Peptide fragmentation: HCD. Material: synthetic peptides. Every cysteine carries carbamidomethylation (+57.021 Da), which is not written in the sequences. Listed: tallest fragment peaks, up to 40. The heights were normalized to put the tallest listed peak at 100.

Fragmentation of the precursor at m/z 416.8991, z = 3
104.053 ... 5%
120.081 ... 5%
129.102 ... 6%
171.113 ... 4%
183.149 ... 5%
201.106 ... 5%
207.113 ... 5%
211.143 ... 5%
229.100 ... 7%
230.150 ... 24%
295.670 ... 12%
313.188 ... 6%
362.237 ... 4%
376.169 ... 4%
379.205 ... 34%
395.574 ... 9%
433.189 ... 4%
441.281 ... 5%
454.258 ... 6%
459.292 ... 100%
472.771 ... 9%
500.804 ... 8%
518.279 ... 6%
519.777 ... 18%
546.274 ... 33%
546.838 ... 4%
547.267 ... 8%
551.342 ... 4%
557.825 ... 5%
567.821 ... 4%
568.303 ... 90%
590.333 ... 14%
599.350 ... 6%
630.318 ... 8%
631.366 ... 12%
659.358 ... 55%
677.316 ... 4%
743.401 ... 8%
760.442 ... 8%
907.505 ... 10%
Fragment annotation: 362.237 is y(3); 459.292 is y(4); 230.150 is y(4)++; 590.333 is y(5); 295.670 is y(5)++; 760.442 is y(7); 907.505 is y(8); 454.258 is y(8)++; 519.777 is y(9)++; 568.303 is y(10)++; 379.205 is y(10)+++; 211.143 is b(2); 546.274 is b(5); 659.358 is b(6); 129.102 is y(1)-H2O; 441.281 is y(4)-H2O; 183.149 is a(2); 518.279 is a(5); 631.366 is a(6); 171.113 is internal GI; 201.106 is internal PM-CO; 229.100 is internal PM; 313.188 is internal PSK; 376.169 is internal PMF; 433.189 is internal PMFG; 677.316 is internal PMFGIM; 104.053 is immonium M; 120.081 is immonium F
Interpretation: LPMFGIMPSKK (99%)
Elemental formula: C58H97N13O13S2; Precursor error: -1.2 ppm; Bond coverage: 8 of 10; Observed mass: 1247.675 Da; Residues whose order the peaks leave open: S9-K11